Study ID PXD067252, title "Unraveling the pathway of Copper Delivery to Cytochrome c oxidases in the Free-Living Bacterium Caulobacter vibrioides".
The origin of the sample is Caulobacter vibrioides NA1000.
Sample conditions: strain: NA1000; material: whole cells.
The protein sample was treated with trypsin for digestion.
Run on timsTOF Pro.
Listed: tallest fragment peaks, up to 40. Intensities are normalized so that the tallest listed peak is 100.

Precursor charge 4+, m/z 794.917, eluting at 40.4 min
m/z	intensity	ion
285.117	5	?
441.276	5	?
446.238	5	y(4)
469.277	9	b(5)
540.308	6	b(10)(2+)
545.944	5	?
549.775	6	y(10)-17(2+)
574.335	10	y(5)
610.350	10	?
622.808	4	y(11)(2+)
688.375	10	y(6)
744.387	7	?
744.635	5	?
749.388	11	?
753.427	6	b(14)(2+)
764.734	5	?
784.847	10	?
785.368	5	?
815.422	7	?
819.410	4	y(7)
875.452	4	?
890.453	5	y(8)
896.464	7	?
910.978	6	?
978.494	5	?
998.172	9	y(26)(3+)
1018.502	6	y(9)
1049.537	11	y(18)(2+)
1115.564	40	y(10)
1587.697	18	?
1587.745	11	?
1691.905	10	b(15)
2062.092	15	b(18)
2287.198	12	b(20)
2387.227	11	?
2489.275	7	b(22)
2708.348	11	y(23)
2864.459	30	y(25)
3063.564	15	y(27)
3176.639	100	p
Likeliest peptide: LAQGVFAHVRPTLDWQIEPQAMNKPSSR
Posterior probability: 99%
PTMs: none
Molecular formula: C141H222N42O40S
Theoretical neutral mass: 3175.6349 Da
Bonds covered: 15 of 27
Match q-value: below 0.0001
Protein: Histidine phosphotransferase ChpT (chpT, A0A0H3CDR5)